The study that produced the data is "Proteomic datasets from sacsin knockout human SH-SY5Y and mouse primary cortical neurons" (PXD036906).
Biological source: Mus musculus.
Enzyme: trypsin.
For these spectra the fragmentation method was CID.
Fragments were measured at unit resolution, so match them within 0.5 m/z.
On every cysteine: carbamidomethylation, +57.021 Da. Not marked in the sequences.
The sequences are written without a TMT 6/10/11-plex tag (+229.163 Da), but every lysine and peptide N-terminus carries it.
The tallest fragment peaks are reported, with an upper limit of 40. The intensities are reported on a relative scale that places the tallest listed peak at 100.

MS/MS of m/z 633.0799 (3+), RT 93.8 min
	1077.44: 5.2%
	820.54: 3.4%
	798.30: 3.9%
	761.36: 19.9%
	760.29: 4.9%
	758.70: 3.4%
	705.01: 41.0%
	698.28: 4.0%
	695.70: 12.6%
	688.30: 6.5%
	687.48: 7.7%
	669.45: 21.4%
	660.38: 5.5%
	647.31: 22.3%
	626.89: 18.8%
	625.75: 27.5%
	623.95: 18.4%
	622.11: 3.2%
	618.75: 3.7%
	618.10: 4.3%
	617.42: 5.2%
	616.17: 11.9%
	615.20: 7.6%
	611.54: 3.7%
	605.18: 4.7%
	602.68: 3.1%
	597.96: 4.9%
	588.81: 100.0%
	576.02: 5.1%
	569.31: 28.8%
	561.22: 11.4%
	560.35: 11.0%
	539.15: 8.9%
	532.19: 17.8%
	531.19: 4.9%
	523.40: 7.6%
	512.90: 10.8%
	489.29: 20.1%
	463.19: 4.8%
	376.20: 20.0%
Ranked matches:
1. RLVSIPELLSAIK (confidence 99%)
Error: +0.1 ppm
Matched intensity: 46%
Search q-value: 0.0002
Source protein: Ubiquitin carboxyl-terminal hydrolase 24 (Usp24, B1AY13)
Protein positions: 354-366
Organism: Mus musculus
Measured neutral mass: 1896.218 Da
Annotated peaks: 376.20 is y1; 489.29 is y2; 560.35 is y3; 647.31 is y4; 760.29 is y5; 798.30 is b5; 512.90 is b7^2; 569.31 is b8^2; 625.75 is b9^2; 669.45 is b10^2; 705.01 is b11^2; 761.36 is b12^2; 597.96 is y9-H2O^2; 660.38 is b10-H2O^2